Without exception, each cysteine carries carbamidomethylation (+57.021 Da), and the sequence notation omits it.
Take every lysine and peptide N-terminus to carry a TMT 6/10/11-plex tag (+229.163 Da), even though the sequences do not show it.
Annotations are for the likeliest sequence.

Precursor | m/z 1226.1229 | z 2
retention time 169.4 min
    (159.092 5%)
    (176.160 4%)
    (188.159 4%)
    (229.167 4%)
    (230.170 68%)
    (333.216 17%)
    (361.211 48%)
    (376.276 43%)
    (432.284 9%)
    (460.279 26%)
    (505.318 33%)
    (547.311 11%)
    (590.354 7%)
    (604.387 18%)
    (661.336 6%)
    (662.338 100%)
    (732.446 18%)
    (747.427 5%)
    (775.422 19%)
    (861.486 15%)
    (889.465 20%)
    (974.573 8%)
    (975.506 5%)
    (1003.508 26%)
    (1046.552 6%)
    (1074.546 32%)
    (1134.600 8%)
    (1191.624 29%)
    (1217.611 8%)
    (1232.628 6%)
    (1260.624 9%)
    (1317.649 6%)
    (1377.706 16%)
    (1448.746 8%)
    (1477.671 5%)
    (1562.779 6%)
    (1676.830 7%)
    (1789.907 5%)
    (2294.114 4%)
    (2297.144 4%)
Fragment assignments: 376.28 is y1 +K | 505.32 is y2 +E | 604.39 is y3 +V | 732.45 is y4 +Q | 861.49 is y5 +E | 974.57 is y6 +L | 1134.60 is y7 +C | 1191.62 is y8 +G | 1377.71 is y9 +W | 1448.75 is y10 +A | 1562.78 is y11 +N | 1676.83 is y12 +N | 1789.91 is y13 +I | 361.21 is b1 +M | 460.28 is b2 +V | 547.31 is b3 +S | 662.34 is b4 +D | 775.42 is b5 +I | 889.47 is b6 +N | 1003.51 is b7 +N | 1074.55 is b8 +A | 1260.62 is b9 +W | 1317.65 is b10 +G | 1477.67 is b11 +C | 333.22 is a1 | 432.28 is a2 | 747.43 is a5 | 1046.55 is a8 | 1232.63 is a9 | 1217.61 is prec-17^2 | 159.09 is imm. W | 230.17 is whole tag
Matches:
1. MVSDINNAWGCLEQVEK | 99%
PTMs: only the fixed ones | Precursor error: -1.1 ppm | Share of listed intensity explained: 94% | Cleavages seen: 16 of 16 | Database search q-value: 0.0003 | Taxon: Homo sapiens | Measured neutral mass: 2450.231 Da

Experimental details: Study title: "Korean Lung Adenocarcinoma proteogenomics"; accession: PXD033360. Sample organism: Homo sapiens. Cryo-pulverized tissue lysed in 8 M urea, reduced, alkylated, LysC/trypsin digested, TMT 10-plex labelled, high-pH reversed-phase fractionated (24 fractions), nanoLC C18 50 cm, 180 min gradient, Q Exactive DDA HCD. Recorded for this sample: material: lung tissue; clinical group: never-smoker lung adenocarcinoma without EGFR or ALK alteration; extract: tryptic peptides, high-pH reversed-phase fraction, global proteome; fraction: 18. Enzyme: trypsin. Fragmentation: HCD; instrument: Q Exactive.